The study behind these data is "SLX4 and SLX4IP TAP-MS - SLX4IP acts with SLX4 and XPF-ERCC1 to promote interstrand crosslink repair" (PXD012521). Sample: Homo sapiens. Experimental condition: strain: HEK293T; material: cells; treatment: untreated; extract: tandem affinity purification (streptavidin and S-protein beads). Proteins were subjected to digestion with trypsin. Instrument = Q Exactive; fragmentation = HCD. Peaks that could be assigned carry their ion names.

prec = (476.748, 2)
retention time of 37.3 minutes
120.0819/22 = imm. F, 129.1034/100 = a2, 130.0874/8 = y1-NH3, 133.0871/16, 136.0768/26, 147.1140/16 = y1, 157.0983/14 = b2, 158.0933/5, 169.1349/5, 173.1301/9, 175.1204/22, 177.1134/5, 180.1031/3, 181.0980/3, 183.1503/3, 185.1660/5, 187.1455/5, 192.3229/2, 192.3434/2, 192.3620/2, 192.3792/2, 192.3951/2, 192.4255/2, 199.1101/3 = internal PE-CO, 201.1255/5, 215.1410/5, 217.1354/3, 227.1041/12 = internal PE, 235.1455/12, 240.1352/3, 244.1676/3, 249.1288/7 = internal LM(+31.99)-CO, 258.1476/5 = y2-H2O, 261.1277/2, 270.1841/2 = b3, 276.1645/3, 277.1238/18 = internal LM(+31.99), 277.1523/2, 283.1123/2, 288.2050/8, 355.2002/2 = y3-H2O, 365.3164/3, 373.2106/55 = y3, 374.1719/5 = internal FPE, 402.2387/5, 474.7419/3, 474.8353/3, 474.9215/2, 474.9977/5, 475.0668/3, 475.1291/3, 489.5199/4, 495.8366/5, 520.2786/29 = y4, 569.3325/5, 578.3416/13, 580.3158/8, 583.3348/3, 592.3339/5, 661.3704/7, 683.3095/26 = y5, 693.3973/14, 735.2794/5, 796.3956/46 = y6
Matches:
* GVLM(+31.99)FPEK (probable, 90%)
Mods: dioxidation on M4 | Chemical formula: C43H69N9O13S | Calculated monoisotopic mass: 951.4736 Da | Observed mass: 951.481 Da